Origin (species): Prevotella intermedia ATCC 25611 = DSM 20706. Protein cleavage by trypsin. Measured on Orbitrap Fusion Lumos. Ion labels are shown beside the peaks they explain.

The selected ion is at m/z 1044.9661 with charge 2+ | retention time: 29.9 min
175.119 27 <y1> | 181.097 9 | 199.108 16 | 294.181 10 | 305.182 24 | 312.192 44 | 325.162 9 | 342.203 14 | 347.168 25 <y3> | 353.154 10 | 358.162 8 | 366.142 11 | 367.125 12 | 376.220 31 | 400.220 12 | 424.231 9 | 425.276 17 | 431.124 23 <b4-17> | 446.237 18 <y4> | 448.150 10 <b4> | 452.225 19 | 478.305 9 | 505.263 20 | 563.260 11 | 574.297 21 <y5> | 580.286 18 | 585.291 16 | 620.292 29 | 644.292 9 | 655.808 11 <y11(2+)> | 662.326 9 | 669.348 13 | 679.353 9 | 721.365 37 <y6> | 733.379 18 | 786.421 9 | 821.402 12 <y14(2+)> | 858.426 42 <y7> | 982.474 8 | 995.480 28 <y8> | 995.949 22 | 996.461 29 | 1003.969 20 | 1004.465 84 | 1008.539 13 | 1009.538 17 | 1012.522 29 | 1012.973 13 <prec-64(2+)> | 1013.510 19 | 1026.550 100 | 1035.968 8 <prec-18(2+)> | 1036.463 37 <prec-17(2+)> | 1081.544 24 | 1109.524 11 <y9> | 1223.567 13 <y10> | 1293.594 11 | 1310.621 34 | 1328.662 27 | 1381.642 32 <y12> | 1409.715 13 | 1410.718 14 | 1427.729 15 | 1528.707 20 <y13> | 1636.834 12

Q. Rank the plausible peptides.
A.
- QGM[Oxidation]DLFASNNHHFQVGDR (confidence 99%)